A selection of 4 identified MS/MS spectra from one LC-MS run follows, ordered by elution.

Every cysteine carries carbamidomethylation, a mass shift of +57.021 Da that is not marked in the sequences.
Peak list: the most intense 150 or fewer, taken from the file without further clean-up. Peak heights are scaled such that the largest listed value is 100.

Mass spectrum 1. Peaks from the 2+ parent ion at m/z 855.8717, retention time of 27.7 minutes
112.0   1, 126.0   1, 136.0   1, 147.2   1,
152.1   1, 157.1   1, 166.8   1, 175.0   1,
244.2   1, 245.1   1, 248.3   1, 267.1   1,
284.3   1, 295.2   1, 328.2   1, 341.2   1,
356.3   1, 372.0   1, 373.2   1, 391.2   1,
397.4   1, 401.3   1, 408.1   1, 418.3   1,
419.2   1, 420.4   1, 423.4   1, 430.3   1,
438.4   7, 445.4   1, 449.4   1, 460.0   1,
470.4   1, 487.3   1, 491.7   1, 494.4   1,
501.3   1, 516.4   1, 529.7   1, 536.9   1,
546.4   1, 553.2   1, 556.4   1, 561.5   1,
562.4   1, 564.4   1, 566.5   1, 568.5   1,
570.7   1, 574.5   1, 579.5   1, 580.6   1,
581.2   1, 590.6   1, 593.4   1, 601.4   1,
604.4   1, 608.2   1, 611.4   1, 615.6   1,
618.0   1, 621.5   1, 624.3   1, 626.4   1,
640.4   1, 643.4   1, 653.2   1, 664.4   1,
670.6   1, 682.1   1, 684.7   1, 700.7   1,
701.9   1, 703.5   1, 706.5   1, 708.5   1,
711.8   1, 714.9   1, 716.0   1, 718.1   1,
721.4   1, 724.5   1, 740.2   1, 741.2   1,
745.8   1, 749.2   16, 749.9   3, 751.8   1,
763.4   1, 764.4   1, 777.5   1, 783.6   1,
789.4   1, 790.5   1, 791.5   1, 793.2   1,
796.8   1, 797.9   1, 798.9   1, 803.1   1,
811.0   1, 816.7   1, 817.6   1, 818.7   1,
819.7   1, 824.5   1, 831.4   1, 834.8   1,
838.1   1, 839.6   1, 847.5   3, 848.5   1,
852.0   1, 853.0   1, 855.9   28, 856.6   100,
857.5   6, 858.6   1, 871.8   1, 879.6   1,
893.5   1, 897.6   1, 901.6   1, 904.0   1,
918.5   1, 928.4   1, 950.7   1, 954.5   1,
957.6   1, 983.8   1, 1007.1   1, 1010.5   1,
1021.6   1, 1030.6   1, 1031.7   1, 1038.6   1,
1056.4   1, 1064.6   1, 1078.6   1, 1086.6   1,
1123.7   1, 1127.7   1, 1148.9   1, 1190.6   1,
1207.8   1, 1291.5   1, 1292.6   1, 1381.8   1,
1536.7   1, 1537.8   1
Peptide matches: {"VDGMTCEGCAEAVRR": "high"}
Calculated monoisotopic mass: 1709.7284 Da | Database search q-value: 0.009 | Observed mass: 1709.729 Da
Ion assignments: 749.2 y13^2, 175.0 y1, 501.3 y4, 1291.5 y11-17, 244.2 a3, 1537.8 b14 iso1, 604.4 y10^2, 1536.7 b14, 1010.5 b9, 664.4 b6, 1030.6 y9-17, 157.1 y1-18, 1031.7 y9-17 iso1, 1292.6 y11-17 iso1

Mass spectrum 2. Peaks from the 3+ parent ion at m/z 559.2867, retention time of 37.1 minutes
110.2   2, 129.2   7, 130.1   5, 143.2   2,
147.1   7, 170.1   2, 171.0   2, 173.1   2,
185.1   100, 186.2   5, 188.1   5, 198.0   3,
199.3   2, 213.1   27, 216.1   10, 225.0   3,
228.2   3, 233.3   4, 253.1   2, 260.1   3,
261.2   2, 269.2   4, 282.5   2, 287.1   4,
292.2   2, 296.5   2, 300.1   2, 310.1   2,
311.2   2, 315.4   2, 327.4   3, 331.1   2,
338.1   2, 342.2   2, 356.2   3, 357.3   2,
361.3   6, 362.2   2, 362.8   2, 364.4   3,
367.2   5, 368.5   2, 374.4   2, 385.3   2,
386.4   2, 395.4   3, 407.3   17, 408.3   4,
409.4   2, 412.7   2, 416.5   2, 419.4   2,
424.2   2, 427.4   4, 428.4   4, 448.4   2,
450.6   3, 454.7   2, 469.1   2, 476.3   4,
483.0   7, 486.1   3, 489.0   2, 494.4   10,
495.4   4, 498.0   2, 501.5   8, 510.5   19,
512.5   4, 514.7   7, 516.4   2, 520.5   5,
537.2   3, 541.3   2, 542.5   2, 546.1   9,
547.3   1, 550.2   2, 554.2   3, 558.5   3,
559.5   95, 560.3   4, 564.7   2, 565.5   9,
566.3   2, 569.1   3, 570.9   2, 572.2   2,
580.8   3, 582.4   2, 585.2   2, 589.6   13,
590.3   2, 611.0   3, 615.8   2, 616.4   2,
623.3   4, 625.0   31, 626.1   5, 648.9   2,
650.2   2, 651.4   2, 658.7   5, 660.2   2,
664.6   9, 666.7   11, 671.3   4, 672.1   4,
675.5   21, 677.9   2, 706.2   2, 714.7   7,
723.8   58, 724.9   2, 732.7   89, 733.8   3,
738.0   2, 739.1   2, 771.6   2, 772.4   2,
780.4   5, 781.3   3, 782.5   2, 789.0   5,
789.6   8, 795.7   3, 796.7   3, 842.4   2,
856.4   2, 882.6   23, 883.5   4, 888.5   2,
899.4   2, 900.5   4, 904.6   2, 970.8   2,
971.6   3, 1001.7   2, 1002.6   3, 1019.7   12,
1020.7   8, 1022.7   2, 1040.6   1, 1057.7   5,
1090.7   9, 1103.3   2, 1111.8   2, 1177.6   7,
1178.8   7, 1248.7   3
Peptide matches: {"VINTASAHSMVASPYK": "very high"}
Calculated monoisotopic mass: 1674.8399 Da | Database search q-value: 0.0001 | Observed mass: 1674.838 Da
Ion assignments: 185.1 a2, 732.7 y14^2, 625.0 y12^2, 213.1 b2, 882.6 y8, 510.5 y9^2, 407.3 y3, 589.6 y11^2, 1019.7 y9, 666.7 y13-18^2, 494.4 y4, 1090.7 y10, 546.1 y10^2, 565.5 y5, 664.6 y6, 1020.7 y9 iso1, 501.5 y9-18^2, 1177.6 y11, 428.4 b4, 495.4 y4 iso1, 408.3 y3 iso1, 883.5 y8 iso1, 1248.7 y12, 327.4 b3, 110.2 immonium H, 1111.8 b11, 566.3 y5 iso1

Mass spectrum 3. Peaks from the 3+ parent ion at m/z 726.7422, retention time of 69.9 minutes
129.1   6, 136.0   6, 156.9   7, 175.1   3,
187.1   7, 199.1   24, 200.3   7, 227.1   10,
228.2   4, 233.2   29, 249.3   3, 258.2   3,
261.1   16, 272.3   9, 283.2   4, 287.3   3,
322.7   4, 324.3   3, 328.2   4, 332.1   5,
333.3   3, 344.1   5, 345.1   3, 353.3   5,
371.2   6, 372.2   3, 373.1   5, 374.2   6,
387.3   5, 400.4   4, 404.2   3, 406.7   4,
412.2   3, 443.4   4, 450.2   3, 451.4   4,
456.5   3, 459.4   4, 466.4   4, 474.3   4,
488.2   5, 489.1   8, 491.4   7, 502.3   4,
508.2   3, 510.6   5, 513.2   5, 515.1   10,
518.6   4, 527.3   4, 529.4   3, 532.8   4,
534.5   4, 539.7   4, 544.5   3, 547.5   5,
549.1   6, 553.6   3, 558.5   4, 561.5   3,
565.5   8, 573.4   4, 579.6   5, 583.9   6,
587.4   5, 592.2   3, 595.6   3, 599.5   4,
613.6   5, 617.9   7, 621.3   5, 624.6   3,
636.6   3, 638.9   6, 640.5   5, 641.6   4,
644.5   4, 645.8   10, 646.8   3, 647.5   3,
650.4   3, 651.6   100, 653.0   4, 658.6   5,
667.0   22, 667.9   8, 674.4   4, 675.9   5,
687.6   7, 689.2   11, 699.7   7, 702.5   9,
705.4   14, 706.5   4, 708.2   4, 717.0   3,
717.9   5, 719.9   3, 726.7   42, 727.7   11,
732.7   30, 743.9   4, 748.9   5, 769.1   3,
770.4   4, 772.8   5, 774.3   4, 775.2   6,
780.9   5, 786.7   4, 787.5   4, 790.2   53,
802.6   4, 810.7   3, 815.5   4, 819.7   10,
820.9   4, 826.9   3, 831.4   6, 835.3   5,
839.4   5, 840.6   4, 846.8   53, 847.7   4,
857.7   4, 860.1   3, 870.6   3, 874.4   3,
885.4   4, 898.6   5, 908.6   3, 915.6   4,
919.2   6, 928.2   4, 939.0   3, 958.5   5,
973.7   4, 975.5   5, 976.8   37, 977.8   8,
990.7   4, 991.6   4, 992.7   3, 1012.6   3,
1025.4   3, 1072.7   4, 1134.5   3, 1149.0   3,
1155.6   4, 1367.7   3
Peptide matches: {"ILPYLDMPLQHASPSVLKR": "very high"}
Calculated monoisotopic mass: 2177.2031 Da | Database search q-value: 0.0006 | Protein match: Ribosomal protein uS12 methylthiotransferase RimO (rimO, A9W8D2) | Location: 263-281 | Observed mass: 2177.205 Da
Ion assignments: 651.6 y17^3, 790.2 y14^2, 846.8 y15^2, 976.8 y17^2, 732.7 y13^2, 199.1 a2, 667.0 y12^2, 689.2 y18^3, 515.1 y4, 227.1 b2, 136.0 immonium Y, 324.3 b3, 175.1 y1

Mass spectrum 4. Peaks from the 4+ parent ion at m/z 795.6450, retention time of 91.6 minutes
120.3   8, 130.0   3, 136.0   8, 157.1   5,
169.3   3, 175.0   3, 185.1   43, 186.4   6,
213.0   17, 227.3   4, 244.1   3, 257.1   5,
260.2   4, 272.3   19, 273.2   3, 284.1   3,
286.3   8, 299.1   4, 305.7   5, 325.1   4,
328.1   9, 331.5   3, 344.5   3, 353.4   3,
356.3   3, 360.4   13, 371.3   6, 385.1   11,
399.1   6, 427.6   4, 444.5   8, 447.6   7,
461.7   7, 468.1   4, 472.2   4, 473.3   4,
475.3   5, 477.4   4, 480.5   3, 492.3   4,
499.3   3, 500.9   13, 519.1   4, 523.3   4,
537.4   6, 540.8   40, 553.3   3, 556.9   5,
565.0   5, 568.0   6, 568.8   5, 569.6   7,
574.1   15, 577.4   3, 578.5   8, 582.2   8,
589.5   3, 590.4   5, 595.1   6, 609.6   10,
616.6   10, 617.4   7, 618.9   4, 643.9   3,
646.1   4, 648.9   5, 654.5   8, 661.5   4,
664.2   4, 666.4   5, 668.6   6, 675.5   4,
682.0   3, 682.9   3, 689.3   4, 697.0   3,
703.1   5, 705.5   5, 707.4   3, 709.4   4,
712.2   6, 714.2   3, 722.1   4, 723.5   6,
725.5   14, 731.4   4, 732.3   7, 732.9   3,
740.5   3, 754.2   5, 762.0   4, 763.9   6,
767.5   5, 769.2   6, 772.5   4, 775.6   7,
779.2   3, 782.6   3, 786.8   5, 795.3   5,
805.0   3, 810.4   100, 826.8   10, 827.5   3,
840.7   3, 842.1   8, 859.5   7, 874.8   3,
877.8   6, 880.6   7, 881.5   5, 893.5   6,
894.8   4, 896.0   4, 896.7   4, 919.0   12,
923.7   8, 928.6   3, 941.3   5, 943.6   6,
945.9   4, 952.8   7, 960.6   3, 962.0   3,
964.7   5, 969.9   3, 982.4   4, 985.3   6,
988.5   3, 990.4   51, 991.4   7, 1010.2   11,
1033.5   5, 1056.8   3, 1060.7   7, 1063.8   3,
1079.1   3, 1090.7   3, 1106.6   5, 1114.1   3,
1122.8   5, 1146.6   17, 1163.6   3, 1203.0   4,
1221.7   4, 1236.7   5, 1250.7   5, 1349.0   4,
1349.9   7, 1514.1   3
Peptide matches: {"VIDVARECGYLDGLPDFLSAESYSHIPR": "very high"}
Calculated monoisotopic mass: 3178.5393 Da | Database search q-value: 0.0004 | Observed mass: 3178.551 Da
Ion assignments: 810.4 y14^2, 185.1 a2, 272.3 y2, 213.0 b2, 1146.6 y10, 574.1 y10^2, 500.9 b9^2, 385.1 y3, 609.6 y5, 328.1 b3, 654.5 b6, 859.5 y7, 988.5 y8, 1163.6 b10

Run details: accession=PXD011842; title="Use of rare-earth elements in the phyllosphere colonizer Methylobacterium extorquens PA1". Species: Methylorubrum extorquens PA1. Sample details: strain: PA1; material: bacterial cells. Proteolysis was carried out with trypsin. Acquired on Orbitrap Fusion with HCD. The fragment scans are low resolution (about ±0.5 m/z).